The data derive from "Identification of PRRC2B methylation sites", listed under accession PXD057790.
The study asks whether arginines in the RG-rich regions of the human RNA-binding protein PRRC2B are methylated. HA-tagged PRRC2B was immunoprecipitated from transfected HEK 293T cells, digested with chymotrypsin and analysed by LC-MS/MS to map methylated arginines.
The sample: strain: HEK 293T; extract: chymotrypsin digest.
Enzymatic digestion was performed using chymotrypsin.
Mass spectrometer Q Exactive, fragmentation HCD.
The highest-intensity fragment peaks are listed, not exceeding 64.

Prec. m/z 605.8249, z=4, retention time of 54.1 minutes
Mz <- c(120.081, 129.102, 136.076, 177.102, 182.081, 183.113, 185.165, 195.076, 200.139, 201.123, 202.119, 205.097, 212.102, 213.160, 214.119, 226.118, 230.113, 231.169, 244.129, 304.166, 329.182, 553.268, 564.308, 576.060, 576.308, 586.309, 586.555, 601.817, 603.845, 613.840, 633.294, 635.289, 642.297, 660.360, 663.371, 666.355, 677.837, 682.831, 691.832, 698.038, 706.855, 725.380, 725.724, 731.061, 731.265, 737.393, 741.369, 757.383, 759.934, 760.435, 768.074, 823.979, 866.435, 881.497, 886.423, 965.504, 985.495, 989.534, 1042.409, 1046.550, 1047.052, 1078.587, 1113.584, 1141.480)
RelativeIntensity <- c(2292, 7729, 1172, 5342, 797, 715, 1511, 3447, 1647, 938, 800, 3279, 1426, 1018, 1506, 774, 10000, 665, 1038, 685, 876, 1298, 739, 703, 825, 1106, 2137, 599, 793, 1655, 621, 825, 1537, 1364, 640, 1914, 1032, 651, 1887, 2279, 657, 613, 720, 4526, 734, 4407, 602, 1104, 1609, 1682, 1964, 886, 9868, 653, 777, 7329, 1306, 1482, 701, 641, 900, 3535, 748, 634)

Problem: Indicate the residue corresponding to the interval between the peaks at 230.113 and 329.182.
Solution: The gap amounts to 99.069; the matching residue is valine (V) at residue mass 99.068.

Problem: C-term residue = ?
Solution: Y, that is, tyrosine.

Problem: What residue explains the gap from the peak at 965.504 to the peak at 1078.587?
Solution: The gap equals 113.083 and corresponds to leucine or isoleucine (L/I), which has a residue mass of 113.084.

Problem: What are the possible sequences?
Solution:
* TQVNSEDKGALAKLVEAIRTNY: 99%

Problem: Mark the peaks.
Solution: 230.113: b2; 866.435: y7; 965.504: y8; 731.061: y20+++; 737.393: y6; 1078.587: y9; 698.038: y19+++; 666.355: y5; 760.435: y14++ isotope; 200.139: int AK; 759.934: y14++; 185.165: int LV-CO; 214.119: int VN; 989.534: y18++; 212.102: b2-H2O; 553.268: y4; 136.076: imm(Y); 244.129: int DK; 213.160: int LV; 1047.052: y19++ isotope; 823.979: y15++; 329.182: b3; 202.119: a2; 182.081: y1; 603.845: y10++; 881.497: y16++; 1046.550: y19++

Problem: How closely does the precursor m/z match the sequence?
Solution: By calculation the m/z is 605.8250, which means an error of -0.1 ppm.